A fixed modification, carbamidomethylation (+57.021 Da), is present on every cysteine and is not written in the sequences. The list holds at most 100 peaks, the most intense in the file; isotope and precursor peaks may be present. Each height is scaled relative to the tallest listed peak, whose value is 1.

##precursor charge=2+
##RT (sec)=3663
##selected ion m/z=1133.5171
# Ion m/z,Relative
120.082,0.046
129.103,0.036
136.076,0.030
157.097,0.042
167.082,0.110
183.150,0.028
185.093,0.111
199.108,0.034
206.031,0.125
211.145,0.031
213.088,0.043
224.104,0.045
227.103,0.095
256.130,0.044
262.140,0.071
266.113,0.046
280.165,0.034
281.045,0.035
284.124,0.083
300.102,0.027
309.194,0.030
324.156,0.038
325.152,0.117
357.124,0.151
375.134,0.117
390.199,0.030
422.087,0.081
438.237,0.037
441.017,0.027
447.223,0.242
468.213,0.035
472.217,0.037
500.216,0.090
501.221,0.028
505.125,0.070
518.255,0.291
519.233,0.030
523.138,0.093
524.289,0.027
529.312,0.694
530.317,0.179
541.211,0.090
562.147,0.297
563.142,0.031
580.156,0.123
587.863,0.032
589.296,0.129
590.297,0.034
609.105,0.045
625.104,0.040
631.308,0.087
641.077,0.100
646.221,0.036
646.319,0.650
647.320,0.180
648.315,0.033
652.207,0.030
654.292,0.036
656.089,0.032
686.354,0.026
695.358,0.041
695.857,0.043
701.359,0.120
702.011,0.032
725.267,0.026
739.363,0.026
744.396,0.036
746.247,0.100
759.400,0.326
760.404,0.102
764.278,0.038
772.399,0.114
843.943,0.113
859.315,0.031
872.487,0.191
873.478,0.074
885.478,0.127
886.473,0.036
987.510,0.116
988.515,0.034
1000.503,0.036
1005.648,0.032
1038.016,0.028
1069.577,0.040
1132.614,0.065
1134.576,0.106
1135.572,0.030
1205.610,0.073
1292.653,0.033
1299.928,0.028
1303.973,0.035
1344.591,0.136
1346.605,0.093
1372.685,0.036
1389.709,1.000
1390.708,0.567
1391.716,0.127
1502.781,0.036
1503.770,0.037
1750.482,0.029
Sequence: (+43.01)-M(+15.99)ACTGPSLPSAFDILGAAGQDK
P(correct): 0.90
Other possibilities: none in contention
Modifications: carbamylation on the N-terminus and oxidation on M1
Theoretical neutral mass: 2265.0406 Da
Error: -9.2 ppm
From protein: TIR domain-containing adapter molecule 1 (TICAM1, Q8IUC6)
Residues: 1-22
Neutral mass: 2265.020 Da
Order not shown by the fragments: M1-G5, P6-S7, A11-F12, D21-K22
Peak assignments: 262.140 -> y2 +DK; 390.199 -> y3 +Q; 447.223 -> y4 +G; 518.255 -> y5 +A; 589.296 -> y6 +A; 646.319 -> y7 +G; 759.400 -> y8 +L; 872.487 -> y9 +I; 987.510 -> y10 +D; 1205.610 -> y12 +AF; 1292.653 -> y13 +S; 1389.709 -> y14 +P; 695.358 -> y14²⁺; 1502.781 -> y15 +L; 843.943 -> y17²⁺ +PS; 764.278 -> b7; 129.103 -> y1-H2O; 1372.685 -> y14-NH3; 686.354 -> y14-H2O²⁺; 157.097 -> internal PS-CO; 167.082 -> internal PS-H2O; 183.150 -> internal LP-CO; 185.093 -> internal PS; 211.145 -> internal LP; 256.130 -> internal TGP; 631.308 -> internal PSAFDI; 120.082 -> imm F; 590.297 -> y6+i; 647.320 -> y7+i; 695.857 -> y14²⁺+i; 760.404 -> y8+i; 988.515 -> y10+i; 1390.708 -> y14+i; 1391.716 -> y14+2i

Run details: The sample analysed here came from Homo sapiens. The peptides come from proteins digested with trypsin. Frag. method: HCD.